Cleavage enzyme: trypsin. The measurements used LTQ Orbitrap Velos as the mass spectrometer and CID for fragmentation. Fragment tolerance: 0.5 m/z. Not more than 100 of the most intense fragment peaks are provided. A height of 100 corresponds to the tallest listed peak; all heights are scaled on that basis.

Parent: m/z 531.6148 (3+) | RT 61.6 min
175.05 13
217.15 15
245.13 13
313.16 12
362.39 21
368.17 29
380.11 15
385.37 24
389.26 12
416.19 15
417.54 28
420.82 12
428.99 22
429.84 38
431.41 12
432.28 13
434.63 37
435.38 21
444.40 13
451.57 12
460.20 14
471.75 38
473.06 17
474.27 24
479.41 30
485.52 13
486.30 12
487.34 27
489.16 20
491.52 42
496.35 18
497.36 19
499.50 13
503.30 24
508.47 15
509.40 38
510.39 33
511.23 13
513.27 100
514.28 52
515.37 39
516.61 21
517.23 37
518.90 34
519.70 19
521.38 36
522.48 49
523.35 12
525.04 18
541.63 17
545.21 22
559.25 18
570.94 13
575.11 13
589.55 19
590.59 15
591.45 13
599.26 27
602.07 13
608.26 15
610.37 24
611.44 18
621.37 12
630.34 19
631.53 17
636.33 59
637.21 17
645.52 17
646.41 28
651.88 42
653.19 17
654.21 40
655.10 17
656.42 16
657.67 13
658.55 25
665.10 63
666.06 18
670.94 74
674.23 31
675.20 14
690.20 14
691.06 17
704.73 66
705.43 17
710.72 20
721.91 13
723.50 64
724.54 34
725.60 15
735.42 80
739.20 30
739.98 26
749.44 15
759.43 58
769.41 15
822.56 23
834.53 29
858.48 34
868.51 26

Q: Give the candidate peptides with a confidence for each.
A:
  ALFDQALVVDPNYK - almost certain

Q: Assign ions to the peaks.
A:
521.38: y4+
636.33: y5+
735.42: y6+
834.53: y7+
474.27: y8++
704.73: y12++
646.41: b6+
759.43: b7+
858.48: b8+
429.84: b8++
479.41: b9++
503.30: y4-H2O+
637.21: y5+ 13C

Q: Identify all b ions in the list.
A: b6, b7, b8 and b9.

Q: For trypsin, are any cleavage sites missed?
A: Count: 0.